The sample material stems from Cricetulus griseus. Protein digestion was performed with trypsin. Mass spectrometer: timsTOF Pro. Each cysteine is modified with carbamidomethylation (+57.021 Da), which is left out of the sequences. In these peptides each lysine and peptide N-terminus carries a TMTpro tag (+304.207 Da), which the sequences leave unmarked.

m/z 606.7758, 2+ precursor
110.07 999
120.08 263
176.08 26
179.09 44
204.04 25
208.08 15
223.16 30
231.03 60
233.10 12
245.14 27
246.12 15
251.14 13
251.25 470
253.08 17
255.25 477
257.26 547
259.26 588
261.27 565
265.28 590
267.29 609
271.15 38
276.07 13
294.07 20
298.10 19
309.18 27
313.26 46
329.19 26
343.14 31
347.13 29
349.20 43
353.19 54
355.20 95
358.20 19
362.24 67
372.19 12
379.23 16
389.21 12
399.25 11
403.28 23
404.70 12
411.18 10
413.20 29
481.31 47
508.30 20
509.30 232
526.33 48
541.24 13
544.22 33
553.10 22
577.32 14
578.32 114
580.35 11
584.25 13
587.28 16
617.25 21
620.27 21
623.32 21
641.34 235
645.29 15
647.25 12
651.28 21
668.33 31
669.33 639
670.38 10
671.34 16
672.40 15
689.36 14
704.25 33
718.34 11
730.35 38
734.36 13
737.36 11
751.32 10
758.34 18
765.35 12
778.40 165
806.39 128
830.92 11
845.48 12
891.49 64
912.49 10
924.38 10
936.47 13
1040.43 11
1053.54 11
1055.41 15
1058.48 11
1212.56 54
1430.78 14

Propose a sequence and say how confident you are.
GFCHLCD (strong)

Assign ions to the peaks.
* 110.07 = imm. H
* 120.08 = imm. F
* 276.07 = y2-H2O
* 294.07 = y2
* 362.24 = b1
* 411.18 = internal-CHL
* 481.31 = a2
* 509.30 = b2
* 544.22 = y4
* 641.34 = a3
* 669.33 = b3
* 704.25 = y5
* 778.40 = a4
* 806.39 = b4

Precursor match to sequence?
The m/z should be 606.7767 in theory, so the error is -1.4 ppm.